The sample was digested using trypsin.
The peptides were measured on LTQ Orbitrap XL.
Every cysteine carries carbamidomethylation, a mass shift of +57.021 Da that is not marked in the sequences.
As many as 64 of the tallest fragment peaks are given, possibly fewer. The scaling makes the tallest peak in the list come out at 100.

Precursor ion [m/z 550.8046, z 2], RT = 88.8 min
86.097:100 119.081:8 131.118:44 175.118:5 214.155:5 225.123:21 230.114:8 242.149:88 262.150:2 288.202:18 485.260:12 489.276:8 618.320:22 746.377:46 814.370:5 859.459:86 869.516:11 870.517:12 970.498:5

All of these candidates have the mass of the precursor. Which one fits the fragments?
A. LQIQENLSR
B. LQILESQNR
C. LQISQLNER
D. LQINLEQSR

The answer is LQIQENLSR, option A.

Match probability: 99%
Annotation:
* 86.097 = imm L/I
* 175.118 = y1
* 214.155 = a2
* 225.123 = b2-NH3
* 242.149 = b2
* 262.150 = y2
* 485.260 = y8-H2O 2+
* 489.276 = y4
* 618.320 = y5
* 746.377 = y6
* 859.459 = y7
* 970.498 = y8-NH3